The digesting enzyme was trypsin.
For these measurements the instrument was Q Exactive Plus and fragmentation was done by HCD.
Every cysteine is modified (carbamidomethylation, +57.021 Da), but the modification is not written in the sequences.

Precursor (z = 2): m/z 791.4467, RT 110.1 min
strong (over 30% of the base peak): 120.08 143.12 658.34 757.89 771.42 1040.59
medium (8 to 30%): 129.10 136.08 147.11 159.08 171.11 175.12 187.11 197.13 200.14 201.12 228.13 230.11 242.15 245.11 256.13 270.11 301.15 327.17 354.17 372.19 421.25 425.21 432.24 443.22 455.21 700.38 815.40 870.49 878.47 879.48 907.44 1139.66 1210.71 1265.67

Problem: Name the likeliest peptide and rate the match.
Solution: TGAAAAVGLVLPELN(+0.98)GK
Estimated confidence: 0.85

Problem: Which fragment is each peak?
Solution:
129.10: y1-H2O+
143.12: int AV-CO
147.11: y1+
159.08: b2+
171.11: int AV
187.11: y2-NH3+
228.13: int AVG
230.11: b3+
242.15: int AAV
301.15: b4+
354.17: b5-H2O+
372.19: b5+
425.21: b6-H2O+
432.24: y4+
443.22: b6+
455.21: int PELN(+0.98)
658.34: y6+
771.42: y7+
870.49: y8+
1040.59: y10+
1139.66: y11+
1210.71: y12+

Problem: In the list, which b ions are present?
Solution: b2, b3, b4, b5 and b6.

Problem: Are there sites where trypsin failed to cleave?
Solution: It has none.